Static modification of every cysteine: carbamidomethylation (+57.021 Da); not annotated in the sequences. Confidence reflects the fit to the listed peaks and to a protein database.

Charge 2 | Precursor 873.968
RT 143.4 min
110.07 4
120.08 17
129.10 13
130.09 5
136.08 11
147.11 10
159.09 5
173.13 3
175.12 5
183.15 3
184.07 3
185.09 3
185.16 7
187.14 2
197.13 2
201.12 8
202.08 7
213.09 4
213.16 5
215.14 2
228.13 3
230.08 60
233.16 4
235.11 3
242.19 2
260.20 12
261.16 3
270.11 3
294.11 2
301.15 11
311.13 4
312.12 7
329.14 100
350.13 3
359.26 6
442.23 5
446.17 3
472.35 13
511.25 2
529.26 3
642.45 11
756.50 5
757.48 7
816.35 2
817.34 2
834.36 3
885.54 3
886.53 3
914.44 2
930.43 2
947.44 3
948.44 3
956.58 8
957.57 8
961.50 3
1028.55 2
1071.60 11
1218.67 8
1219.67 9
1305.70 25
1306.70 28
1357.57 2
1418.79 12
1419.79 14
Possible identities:
1. NDVISFDAENGILVLK (99%)
Bond coverage: 13 of 15
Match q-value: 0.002
Measured neutral mass: 1745.921 Da
Stretches of unproven order: N1-D2, G11-I12
Identified fragments: 147.11 y1 | 260.20 y2 | 359.26 y3 | 472.35 y4 | 642.45 y6 | 756.50 y7 | 885.54 y8 | 956.58 y9 | 1071.60 y10 | 1218.67 y11 | 1305.70 y12 | 1418.79 y13 | 230.08 b2 | 329.14 b3 | 442.23 b4 | 529.26 b5 | 129.10 y1-H2O | 130.09 y1-NH3 | 242.19 y2-H2O | 311.13 b3-H2O | 312.12 b3-NH3 | 511.25 b5-H2O | 202.08 a2 | 301.15 a3 | 173.13 int. IS-CO | 185.16 int. VI-CO | 201.12 int. IS | 213.16 int. VI | 235.11 int. SF | 350.13 int. SFD | 120.08 imm. F | 1219.67 y11 13C | 1306.70 y12 13C | 1419.79 y13 13C

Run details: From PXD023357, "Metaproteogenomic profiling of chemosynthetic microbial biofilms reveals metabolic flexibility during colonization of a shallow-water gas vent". The sample: organism: microbial mat metagenome (Epsilon- and Gammaproteobacteria); material: filamentous microbial biofilm; setting: shallow-water marine gas vent, about 3 m depth; extract: total protein, Laemmli buffer and urea, in-gel trypsin digest; method: label-free nanoLC-MS/MS, C18, Q Exactive HF, data-dependent acquisition. Proteolysis was carried out with trypsin.